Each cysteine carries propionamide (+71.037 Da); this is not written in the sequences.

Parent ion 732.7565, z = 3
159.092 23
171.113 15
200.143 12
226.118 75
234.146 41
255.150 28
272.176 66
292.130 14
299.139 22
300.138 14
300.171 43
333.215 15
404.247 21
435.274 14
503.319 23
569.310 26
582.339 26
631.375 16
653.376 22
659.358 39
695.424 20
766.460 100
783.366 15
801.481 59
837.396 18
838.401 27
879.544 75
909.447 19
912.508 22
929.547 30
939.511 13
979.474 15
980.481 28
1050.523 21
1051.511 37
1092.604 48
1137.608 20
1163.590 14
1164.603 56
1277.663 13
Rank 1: LLHAFLALPQYQGLQVAVSK [0.99]
Precursor mass error: +0.5 ppm
Share of listed intensity explained: 54%
Cleavages seen: 13 of 19
Source protein: Protein amnionless (AMN, F1MQD9)
Location: 274-293
Observed mass: 2195.248 Da
Ion assignments:
171.113  internal-GL
226.118  internal-PQ
234.146  y2
292.130  internal-QY
333.215  y3
404.247  y4
435.274  b4
503.319  y5
582.339  b5
631.375  y6
659.358  y12 2+
695.424  b6
766.460  b7
801.481  y8
879.544  b8
912.508  y9-NH3
929.547  y9
1092.604  y10

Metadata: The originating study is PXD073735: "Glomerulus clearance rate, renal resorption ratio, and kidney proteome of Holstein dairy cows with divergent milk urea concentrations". The sample comes from Bos taurus. Sample conditions: strain: German Holstein; material: kidney cortex and medulla; medium: total mixed ration, 15% crude protein. The protease here was trypsin. Acquired on Q Exactive HF.